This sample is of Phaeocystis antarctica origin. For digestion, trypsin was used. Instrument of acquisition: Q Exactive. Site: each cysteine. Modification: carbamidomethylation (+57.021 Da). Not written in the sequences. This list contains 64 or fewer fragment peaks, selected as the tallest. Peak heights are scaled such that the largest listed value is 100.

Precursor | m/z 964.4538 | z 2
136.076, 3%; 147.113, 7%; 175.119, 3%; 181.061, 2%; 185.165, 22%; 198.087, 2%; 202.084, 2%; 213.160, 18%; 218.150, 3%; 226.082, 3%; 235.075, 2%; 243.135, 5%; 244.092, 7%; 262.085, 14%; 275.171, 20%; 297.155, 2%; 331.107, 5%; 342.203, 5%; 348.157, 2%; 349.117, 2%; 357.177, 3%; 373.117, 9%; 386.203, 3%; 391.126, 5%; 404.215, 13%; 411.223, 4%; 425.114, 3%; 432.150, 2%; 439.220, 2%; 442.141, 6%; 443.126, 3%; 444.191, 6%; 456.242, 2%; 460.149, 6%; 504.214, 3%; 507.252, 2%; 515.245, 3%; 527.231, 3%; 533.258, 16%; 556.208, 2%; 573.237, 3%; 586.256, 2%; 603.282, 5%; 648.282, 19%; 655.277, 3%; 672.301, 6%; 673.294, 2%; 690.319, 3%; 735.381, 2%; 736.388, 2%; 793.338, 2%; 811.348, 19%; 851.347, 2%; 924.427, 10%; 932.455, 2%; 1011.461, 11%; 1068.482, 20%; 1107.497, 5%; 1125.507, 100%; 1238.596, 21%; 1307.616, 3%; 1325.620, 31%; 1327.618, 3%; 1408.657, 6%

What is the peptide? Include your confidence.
{"VLENM[Oxidation]SIGGSLYDEEGAK": 0.99}

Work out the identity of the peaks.
1125.507  y11
1325.620  y13
185.165  a2
1238.596  y12
1068.482  y10
275.171  y3
811.348  y7
648.282  y6
213.160  b2
533.258  y5
262.085  int(NM[Oxidation])
404.215  y4
1011.461  y9
924.427  y8
373.117  int(ENM[Oxidation]-H2O)
244.092  int(EN)
147.113  y1
672.301  b6-H2O
1408.657  y14-CH4SO
603.282  b5
342.203  b3
331.107  int(NM[Oxidation]S-H2O)
1107.497  y11-H2O
243.135  int(LE)
391.126  int(ENM[Oxidation])
357.177  int(LEN)
515.245  y5-H2O
690.319  b6
504.214  int(LENM[Oxidation])
1307.616  y13-H2O
136.076  immonium Y
386.203  y4-H2O
226.082  int(EN-H2O)
218.150  y2
586.256  b5-NH3
348.157  int(M[Oxidation]SI)
439.220  b4-NH3
235.075  int(M[Oxidation]S)
456.242  b4
932.455  precursor-CH4SO++
349.117  int(NM[Oxidation]S)
793.338  y7-H2O
673.294  b6-NH3
202.084  int(GGS)

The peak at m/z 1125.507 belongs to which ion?
The ion at m/z 1125.507 is y11, corresponding to the last 11 residues (GGSLYDEEGAK), charge 1+.

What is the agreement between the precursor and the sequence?
The m/z should be 964.4513 in theory, so the error is +2.6 ppm.